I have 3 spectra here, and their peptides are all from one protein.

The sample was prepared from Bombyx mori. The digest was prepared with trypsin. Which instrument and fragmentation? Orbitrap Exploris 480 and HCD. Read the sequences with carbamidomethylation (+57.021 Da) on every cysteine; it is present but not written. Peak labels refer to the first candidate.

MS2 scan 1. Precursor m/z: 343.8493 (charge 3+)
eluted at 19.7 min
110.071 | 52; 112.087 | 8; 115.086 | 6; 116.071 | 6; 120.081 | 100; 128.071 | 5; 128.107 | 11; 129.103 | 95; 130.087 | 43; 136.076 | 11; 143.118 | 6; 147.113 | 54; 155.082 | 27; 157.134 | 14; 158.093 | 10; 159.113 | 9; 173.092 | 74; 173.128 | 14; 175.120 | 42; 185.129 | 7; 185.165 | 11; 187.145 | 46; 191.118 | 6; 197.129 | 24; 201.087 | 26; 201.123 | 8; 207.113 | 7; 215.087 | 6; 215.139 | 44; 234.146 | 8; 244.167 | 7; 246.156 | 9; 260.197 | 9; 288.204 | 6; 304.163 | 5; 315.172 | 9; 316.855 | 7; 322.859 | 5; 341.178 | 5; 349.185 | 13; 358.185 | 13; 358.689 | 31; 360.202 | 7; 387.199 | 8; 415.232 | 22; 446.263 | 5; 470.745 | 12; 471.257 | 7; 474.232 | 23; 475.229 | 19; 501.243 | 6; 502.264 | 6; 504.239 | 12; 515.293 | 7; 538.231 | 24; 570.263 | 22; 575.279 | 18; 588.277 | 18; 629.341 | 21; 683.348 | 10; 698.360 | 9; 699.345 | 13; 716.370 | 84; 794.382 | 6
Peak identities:
  147.113 y1
  515.293 y4
  629.341 y5
  315.172 y5^2
  716.370 y6
  358.689 y6^2
  415.232 y7^2
  201.087 b2
  129.103 y1-18
  130.087 y1-17
  698.360 y6-18
  699.345 y6-17
  470.745 y8-18^2
  173.092 a2
  358.185 int. SNR
  112.087 imm R-17
Proposed peptides:
1. AELSNRPDK (0.99)

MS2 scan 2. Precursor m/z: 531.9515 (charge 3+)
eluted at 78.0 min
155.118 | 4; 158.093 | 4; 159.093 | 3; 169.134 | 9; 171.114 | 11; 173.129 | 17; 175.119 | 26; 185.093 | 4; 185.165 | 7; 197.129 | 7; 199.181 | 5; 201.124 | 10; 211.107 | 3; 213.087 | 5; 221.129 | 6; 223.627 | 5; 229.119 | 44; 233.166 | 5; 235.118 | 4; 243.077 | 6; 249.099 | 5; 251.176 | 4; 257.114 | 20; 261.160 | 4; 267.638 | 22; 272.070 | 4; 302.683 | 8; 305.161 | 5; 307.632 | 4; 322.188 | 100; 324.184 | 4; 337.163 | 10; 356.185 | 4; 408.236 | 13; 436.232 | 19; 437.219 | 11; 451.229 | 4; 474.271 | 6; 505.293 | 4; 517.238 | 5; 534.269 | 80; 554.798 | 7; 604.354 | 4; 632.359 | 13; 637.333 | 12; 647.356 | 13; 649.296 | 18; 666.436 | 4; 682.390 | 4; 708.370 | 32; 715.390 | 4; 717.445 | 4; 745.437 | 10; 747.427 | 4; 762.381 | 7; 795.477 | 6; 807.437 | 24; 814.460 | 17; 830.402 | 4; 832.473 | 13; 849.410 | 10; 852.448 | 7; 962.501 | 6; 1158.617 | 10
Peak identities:
  175.119 y1
  322.188 y2
  437.219 y3
  534.269 y4
  267.638 y4^2
  649.296 y5
  762.381 y6
  849.410 y7
  962.501 y8
  1158.617 y10
  171.114 b2
  436.232 b4
  632.359 b6
  745.437 b7
  832.473 b8
  158.093 y1-17
  305.161 y2-17
  517.238 y4-17
  814.460 b8-18
  408.236 a4
  604.354 a6
  717.445 a7
  169.134 int. PV-28
  173.129 int. LS-28
  185.093 int. DP-28
  197.129 int. PV
  201.124 int. LS
  213.087 int. DP
  229.119 int. ID
  235.118 int. HP
  337.163 int. AQH
Proposed peptides:
1. VAQHPVLSIDPDFR (0.99)

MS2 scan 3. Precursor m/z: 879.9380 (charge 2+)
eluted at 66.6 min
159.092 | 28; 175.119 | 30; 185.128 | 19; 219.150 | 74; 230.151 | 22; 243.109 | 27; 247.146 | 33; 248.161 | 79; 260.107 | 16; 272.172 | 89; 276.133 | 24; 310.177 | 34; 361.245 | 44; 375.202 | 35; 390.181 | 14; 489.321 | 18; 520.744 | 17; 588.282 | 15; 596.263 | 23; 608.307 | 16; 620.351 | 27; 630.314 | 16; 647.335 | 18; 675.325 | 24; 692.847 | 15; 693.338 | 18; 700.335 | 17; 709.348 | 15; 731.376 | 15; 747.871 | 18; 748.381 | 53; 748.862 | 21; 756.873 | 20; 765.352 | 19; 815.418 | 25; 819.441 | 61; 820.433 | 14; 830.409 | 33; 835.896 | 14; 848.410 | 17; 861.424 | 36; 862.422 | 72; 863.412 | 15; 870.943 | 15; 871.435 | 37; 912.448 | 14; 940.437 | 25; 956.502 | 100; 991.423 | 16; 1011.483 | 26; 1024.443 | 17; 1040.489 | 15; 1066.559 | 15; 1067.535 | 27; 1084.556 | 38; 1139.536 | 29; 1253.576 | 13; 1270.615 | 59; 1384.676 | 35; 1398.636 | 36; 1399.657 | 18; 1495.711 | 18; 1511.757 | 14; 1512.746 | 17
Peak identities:
  248.161 y2
  361.245 y3
  620.351 y5
  819.441 y7
  956.502 y8
  1084.556 y9
  1384.676 y11
  692.847 y11^2
  1512.746 y12
  756.873 y12^2
  830.409 y13^2
  247.146 b2
  375.202 b3
  675.325 b5
  940.437 b7
  1011.483 b8
  1139.536 b9
  1398.636 b11
  230.151 y2-18
  731.376 y6-17
  1066.559 y9-18
  1067.535 y9-17
  1495.711 y12-17
  747.871 y12-18^2
  219.150 a2
  647.335 a5
  912.448 a7
  870.943 prec-18^2
  871.435 prec-17^2
  243.109 int. QN
  260.107 int. QM
  276.133 int. FQ
  390.181 int. FQN
  159.092 imm W
Proposed peptides:
1. VFQNWQHAQMQLTK (0.99)

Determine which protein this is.
PX domain-containing protein (A0A8R2C8T5).

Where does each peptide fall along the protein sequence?
VAQHPVLSIDPDFR (194-207), VFQNWQHAQMQLTK (362-375), AELSNRPDK (383-391).

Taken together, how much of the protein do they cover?
That is 37 of 468 residues, so 8%.